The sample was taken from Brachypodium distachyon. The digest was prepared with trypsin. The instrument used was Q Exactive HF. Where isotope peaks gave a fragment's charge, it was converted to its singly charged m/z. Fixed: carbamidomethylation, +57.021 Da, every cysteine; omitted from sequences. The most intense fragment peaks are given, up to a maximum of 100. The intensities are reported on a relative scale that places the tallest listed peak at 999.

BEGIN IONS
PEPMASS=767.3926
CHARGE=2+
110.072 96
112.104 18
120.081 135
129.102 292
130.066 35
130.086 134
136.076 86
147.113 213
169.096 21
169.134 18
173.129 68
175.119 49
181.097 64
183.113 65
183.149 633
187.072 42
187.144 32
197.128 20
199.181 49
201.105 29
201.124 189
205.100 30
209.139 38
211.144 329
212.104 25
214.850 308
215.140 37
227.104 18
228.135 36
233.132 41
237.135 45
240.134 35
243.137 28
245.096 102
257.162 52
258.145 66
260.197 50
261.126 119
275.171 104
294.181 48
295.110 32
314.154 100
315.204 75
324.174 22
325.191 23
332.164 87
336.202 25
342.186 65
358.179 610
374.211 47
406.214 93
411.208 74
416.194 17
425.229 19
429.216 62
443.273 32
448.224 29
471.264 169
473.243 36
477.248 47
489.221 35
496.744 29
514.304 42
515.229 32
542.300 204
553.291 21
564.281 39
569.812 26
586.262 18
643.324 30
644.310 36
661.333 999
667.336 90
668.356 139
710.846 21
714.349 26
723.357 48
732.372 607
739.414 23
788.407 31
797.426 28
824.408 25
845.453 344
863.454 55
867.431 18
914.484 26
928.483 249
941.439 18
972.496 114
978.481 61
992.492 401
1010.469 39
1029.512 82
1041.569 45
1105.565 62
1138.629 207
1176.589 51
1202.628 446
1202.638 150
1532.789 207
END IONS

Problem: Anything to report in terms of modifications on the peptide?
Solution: Yes. Modification(s): oxidation on M6.

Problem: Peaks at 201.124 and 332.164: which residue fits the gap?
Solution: The gap amounts to 131.040; the matching residue is methionine (M) at residue mass 131.040.

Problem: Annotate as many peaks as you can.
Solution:
- y1, 147.113
- y2, 275.171
- y3, 406.214
- y4, 477.248
- y5, 564.281
- y6, 661.333
- y7, 732.372
- y8, 845.453
- y9, 992.492
- y9^2, 496.744
- y10, 1105.565
- y10^2, 553.291
- y11, 1202.628
- y12^2, 667.336
- y13^2, 710.846
- b2, 201.124
- b3, 332.164
- b4, 429.216
- b5, 542.300
- y1-18, 129.102
- y1-17, 130.086
- y2-18, 257.162
- y2-17, 258.145
- y6-18, 643.324
- y6-17, 644.310
- y7-17^2, 358.179
- y10-64, 1041.569
- y11-64, 1138.629
- b2-18, 183.113
- b3-18, 314.154
- b4-18, 411.208
- a2, 173.129
- a5, 514.304
- int. AP, 169.096
- int. PI-28, 183.149
- int. PI, 211.144
- int. IM[Oxidation]-28, 233.132
- int. IM[Oxidation], 261.126
- int. MPI, 342.186
- int. IM[Oxidation]I, 374.211
- int. PIM[Oxidation]I, 471.264
- int. MPIM[Oxidation], 489.221
- int. PSAMQ, 515.229

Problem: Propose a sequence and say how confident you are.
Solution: LSMPIM[Oxidation]IAPSAMQK [99%]

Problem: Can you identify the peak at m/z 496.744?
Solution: Peak at m/z 496.744, assigned y9^2: the last 9 residues (MIAPSAMQK), charge 2+.